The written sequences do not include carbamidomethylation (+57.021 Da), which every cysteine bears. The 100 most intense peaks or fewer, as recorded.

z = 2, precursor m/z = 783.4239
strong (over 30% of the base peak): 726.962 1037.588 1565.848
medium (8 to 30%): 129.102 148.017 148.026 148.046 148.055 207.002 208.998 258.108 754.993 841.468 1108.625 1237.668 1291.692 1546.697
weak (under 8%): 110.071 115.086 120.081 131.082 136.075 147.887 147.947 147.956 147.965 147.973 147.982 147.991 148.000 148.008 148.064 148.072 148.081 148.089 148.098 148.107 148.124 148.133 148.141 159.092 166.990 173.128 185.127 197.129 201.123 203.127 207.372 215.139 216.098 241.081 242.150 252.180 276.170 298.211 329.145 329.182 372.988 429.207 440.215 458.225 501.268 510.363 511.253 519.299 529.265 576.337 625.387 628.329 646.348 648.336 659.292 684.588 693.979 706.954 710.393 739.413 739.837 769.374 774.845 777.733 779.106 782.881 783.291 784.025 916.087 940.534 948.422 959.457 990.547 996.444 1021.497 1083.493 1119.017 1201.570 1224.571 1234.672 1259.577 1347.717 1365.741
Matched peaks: y1 (185.13), y2 (298.21), y4 (510.36), y5 (625.39), y7 (841.47), y8 (940.53), y9 (1037.59), y9^2 (519.30), y10 (1108.63), y11 (1237.67), b2 (201.12), b3 (329.18), b4 (458.23), b5 (529.27), y12-H2O (1347.72), b4-H2O (440.22), b5-H2O (511.25), a2 (173.13), a5 (501.27), prec (1565.85), internal QEA (329.15)
Possible peptides:
1. SIQEAPVSEDLVIR(+10.01), 99%
Chemical formula: C61[13C]6H114N14[15N]4O24
Mass error: -0.2 ppm
Explained intensity: 42%
Backbone bonds with an ion: 10 of 13
From protein: Torsin-1A-interacting protein 1 (TOR1AIP1, Q5JTV8)
Location: 179-192
Organism: Homo sapiens

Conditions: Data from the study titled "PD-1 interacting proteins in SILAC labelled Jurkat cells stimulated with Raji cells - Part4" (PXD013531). In terms of species, the sample is from Homo sapiens. Recorded for this sample: strain: Jurkat T cells with heavy-labelled Raji B cells; material: PD-1-OST affinity-purified complexes from cell lysate; extract: Strep-Tactin affinity purification. The protein sample was treated with trypsin for digestion. What were the spectra measured on? Orbitrap Fusion Lumos. Fragments with a clear isotope pattern were recalculated as singly charged ions.